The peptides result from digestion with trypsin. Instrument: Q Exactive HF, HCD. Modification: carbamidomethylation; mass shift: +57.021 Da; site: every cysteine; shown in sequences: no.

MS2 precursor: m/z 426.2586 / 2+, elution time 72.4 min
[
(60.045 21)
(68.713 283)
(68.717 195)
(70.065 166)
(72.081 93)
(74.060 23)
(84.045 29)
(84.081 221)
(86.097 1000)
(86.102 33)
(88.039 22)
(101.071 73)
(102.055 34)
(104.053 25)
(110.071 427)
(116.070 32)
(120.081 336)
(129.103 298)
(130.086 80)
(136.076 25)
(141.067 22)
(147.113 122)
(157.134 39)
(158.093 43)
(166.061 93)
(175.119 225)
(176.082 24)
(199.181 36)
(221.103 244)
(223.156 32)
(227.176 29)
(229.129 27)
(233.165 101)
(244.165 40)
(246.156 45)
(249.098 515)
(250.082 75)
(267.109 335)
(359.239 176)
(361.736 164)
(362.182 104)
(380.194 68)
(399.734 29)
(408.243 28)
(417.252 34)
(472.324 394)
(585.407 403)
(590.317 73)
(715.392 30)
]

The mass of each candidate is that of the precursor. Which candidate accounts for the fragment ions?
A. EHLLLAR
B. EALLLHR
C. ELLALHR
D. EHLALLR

A. For the b and y ions, the match counts are 8 for A, 2 for B, 2 for C and 6 for D.

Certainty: 99%
Fragment matches: {"y1+": 175.119, "y2+": 246.156, "y3+": 359.239, "y4+": 472.324, "y5+": 585.407, "y6++": 361.736, "b2+": 267.109, "b3+": 380.194, "y1-NH3+": 158.093, "y2-NH3+": 229.129, "b2-H2O+": 249.098, "b3-H2O+": 362.182, "a1+": 102.055, "parent-H2O++": 417.252, "internal LL-CO": 199.181, "internal LL": 227.176, "immonium E-H2O": 84.045, "immonium L/I": 86.097, "immonium H": 110.071}